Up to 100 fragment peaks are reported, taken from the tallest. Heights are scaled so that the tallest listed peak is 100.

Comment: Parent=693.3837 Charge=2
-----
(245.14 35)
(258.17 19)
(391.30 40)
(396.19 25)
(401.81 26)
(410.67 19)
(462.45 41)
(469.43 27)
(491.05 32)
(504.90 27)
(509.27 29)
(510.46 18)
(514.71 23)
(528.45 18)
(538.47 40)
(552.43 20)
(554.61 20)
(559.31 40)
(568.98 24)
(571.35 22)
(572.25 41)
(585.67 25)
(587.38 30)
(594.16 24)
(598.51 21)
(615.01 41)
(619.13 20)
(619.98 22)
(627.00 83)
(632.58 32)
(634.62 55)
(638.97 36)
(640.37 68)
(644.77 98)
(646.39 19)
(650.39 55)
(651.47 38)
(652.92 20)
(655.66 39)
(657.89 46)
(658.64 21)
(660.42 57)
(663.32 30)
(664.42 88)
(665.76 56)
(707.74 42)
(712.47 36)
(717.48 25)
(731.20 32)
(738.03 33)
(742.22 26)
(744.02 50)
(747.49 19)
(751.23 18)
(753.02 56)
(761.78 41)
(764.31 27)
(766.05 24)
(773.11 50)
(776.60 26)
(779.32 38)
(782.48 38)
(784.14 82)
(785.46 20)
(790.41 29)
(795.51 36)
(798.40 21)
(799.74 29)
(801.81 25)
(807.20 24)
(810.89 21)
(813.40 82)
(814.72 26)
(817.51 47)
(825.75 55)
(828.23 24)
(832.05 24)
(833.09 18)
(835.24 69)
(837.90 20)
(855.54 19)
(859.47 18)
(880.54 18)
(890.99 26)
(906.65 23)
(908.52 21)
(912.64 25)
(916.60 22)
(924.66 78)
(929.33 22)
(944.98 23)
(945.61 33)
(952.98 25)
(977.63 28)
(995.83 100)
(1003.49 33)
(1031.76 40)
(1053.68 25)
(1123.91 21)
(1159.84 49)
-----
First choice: LIQTLQQVAKED (95%)
Mods: none
Theoretical neutral mass: 1384.7562 Da
Protein: Elongation factor 2 (fusA, A0A558GC71)
Observed mass: 1384.753 Da
Stretches of unproven order: T4-L5, E11-D12
Peak identities:
y3: 391.30
y4: 462.45
b5-NH3: 552.43
y7: 817.51
b7: 825.75
b8-H2O: 906.65
y8-H2O: 912.64
b8: 924.66
b9: 995.83
y9: 1031.76
b10: 1123.91
y10: 1159.84

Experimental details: Biological source: Haloferax volcanii. Digestion was done with trypsin. Mass spectrometer: LTQ Orbitrap Velos. Fragmentation method: CID. MS2 resolution: low (0.5 m/z tolerance).